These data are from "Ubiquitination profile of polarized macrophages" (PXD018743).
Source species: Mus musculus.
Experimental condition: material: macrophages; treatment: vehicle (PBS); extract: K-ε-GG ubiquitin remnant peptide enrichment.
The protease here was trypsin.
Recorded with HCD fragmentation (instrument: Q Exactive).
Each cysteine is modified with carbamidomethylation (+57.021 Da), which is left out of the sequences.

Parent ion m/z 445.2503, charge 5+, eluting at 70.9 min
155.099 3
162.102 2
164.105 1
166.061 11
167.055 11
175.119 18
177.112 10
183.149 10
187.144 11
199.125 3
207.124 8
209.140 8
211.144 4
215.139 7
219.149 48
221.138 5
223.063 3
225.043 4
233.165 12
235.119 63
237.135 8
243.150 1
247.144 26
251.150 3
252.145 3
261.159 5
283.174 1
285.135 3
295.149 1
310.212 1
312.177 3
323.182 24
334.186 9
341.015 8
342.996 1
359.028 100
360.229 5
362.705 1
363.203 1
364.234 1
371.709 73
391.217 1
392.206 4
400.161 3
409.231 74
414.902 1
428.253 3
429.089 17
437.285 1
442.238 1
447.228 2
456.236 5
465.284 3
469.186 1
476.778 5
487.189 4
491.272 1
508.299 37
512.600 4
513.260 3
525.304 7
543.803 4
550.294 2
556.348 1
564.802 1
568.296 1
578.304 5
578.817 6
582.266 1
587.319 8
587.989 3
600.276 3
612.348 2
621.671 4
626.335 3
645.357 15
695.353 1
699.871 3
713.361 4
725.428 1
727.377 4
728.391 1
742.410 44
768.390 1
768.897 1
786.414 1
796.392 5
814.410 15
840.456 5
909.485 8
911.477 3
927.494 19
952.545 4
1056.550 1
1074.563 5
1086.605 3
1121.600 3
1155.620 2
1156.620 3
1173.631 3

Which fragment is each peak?
175.119 = y1, 183.149 = internal PI-CO, 187.144 = internal LT-CO, 207.124 = internal PH-CO, 209.140 = internal HV-CO, 211.144 = internal PI, 215.139 = internal LT, 219.149 = a2, 233.165 = internal FL-CO, 235.119 = internal PH, 237.135 = internal HV, 247.144 = b2, 251.150 = internal LH, 261.159 = internal FL, 285.135 = internal HF, 295.149 = y2-NH3, 312.177 = y2, 323.182 = y5^2+, 334.186 = internal PHV, 360.229 = b3, 364.234 = internal LLH, 371.709 = y6^2+, 391.217 = y3-H2O, 392.206 = y3-NH3, 400.161 = internal HFD, 409.231 = y3, 428.253 = y7^2+, 465.284 = internal TLLH, 476.778 = y8^2+, 491.272 = y4-NH3, 508.299 = y4, 512.600 = y13^3+, 525.304 = y9^2+, 543.803 = b9^2+, 550.294 = y14^3+, 556.348 = b5-H2O, 568.296 = internal PHVPH, 587.319 = b10^2+, 587.989 = y15^3+, 621.671 = y16^3+, 626.335 = y11^2+, 645.357 = y5, 699.871 = y12^2+, 742.410 = y6, 768.390 = y13^2+, 768.897 = y13^2+ iso1, 952.545 = y8, 1086.605 = b9, 1155.620 = b10-H2O, 1173.631 = b10

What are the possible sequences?
VFLTLLHFDSPPIPHVPHR
How sure: very high, 99%
Close rivals: none close

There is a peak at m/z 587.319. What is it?
m/z 587.319 represents b10^2+, namely the first 10 residues (VFLTLLHFDS), charge 2+.